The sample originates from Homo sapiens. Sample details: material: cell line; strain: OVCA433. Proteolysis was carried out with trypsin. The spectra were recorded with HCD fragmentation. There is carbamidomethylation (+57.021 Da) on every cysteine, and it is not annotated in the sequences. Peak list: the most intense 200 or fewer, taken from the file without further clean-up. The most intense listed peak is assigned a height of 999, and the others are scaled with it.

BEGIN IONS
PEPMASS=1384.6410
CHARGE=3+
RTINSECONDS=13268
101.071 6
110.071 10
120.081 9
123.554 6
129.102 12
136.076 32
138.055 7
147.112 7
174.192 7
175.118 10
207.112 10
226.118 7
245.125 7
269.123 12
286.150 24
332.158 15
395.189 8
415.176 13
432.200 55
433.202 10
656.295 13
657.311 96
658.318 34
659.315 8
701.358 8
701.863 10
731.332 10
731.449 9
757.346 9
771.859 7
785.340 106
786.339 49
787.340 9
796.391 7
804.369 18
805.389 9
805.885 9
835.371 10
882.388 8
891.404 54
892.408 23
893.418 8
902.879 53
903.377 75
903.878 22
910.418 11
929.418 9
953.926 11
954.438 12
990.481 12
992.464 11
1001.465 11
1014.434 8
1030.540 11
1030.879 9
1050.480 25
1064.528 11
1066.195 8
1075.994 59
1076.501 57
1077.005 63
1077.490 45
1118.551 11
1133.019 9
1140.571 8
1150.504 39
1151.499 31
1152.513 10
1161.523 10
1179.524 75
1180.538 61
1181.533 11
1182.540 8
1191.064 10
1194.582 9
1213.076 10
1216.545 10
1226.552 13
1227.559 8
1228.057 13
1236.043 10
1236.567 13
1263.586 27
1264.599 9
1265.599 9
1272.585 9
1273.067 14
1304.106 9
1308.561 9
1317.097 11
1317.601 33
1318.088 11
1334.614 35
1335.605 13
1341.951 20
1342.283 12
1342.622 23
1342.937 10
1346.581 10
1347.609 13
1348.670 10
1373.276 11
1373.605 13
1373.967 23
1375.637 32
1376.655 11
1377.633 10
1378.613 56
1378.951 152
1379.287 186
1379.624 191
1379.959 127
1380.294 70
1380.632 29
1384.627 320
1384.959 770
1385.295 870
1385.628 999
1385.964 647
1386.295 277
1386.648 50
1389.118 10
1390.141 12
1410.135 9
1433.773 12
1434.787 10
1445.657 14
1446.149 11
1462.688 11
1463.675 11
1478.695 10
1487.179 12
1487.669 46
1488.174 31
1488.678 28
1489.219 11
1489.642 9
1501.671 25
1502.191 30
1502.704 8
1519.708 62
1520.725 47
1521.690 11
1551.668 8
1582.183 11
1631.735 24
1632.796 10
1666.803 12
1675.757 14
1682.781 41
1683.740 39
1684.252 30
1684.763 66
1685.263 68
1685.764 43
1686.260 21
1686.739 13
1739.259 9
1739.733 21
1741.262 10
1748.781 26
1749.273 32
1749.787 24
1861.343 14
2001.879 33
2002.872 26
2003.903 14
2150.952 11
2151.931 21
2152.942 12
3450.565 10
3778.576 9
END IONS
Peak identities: 175.118 y1 | 432.200 y3 | 657.311 y5 | 804.369 y6 | 891.404 y7 | 990.481 y8 | 1150.504 y9 | 1263.586 y10 | 1334.614 y11 | 1519.708 y13 | 1682.781 y14 | 910.418 y15 2+ | 953.926 y16 2+ | 2150.952 y18 | 1075.994 y18 2+ | 1389.118 y23 2+ | 1487.179 y25 2+ | 1748.781 y30 2+ | 286.150 b2 | 656.295 b6 | 785.340 b7 | 882.388 b8 | 1050.480 b10 | 1179.524 b11 | 1375.637 b13 | 1462.688 b14 | 805.389 b15 2+ | 2001.879 b18 | 1001.465 b18 2+ | 1317.097 b23 2+ | 1501.671 b27 2+ | 415.176 y3-NH3 | 1317.601 y11-NH3 | 1478.695 y25-NH3 2+ | 1675.757 y29-NH3 2+ | 269.123 b2-NH3 | 1161.523 b11-H2O | 1445.657 b14-NH3 | 992.464 b18-H2O 2+ | 1226.552 b22-H2O 2+ | 1308.561 b23-NH3 2+ | 1739.259 b31-H2O 2+ | 757.346 a7 | 1378.613 precursor-H2O 3+ | 1384.627 precursor 3+ | 226.118 internal QP | 332.158 internal PFS | 395.189 internal EPPA | 101.071 Imm-Q | 110.071 Imm-H | 120.081 Imm-F | 136.076 Imm-Y | 433.202 y3 iso1 | 658.318 y5 iso1 | 786.339 b7 iso1 | 787.340 b7 iso2 | 805.885 b15 2+ iso1 | 892.408 y7 iso1 | 893.418 y7 iso2 | 1076.501 y18 2+ iso1 | 1077.005 y18 2+ iso2 | 1151.499 y9 iso1 | 1152.513 y9 iso2 | 1264.599 y10 iso1 | 1265.599 y10 iso2 | 1378.951 precursor-H2O 3+ iso1 | 1379.287 precursor-H2O 3+ iso2 | 1379.624 precursor-H2O 3+ iso3 | 1384.959 precursor 3+ iso1 | 1385.295 precursor 3+ iso2 | 1385.628 precursor 3+ iso3 | 1749.273 y30 2+ iso1 | 1749.787 y30 2+ iso2 | 2002.872 b18 iso1
Proposed peptides: {"ERPGSEEPPAEPVSFYTQPFSHYGQALCVSFPQPCR": 0.99}
Modifications: only the fixed ones
Formula: C185H267N49O57S2
Monoisotopic mass: 4150.8942 Da
From protein: Aminopeptidase B (RNPEP, Q9H4A4)
Order taken from the database: E1-R2, P3-E6, P9-A10, P12-V13, Y16-Q18, P19-F20, G24-Q25, P32-Q33, P34-C35